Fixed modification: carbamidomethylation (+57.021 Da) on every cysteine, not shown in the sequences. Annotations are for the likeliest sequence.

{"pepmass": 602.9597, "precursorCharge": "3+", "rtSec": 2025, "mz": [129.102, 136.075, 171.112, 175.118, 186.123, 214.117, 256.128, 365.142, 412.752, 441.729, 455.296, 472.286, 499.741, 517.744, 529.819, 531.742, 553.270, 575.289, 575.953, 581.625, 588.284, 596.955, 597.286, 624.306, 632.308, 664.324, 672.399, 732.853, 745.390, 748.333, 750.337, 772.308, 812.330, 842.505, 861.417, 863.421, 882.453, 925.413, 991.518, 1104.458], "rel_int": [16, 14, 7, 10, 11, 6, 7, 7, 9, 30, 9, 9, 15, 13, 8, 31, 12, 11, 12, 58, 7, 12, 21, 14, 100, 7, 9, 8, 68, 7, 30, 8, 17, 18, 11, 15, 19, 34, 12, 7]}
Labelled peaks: 175.12 y1, 575.29 y5, 632.31 y6, 745.39 y7, 882.45 y8, 441.73 y8^2+, 664.32 y12^2+, 732.85 y13^2+, 256.13 b2, 812.33 b7, 925.41 b8, 531.74 b9^2+, 588.28 b10^2+, 748.33 b7-CH4SO, 861.42 b8-CH4SO, 581.63 precursor-CH4SO^3+, 596.96 precursor-H2O^3+, 597.29 precursor-NH3^3+, 171.11 int LG
Proposed sequence: [Formyl]-LNSHM[Oxidation]NALHLGSQANR, probability 75%; alternatively LNS[Formyl]HM[Oxidation]NALHLGSQANR, probability 5%
Precursor neutral mass: 1805.857 Da

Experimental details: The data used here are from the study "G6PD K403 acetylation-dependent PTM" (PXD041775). Material from Homo sapiens was analysed. Conditions of this sample: strain: HEK293T; material: immunoprecipitated Flag-tagged G6PD (gel band); extract: anti-Flag immunoprecipitation, in-gel tryptic digest. The digestion used trypsin. Spectra were acquired by HCD fragmentation; the instrument was Q Exactive.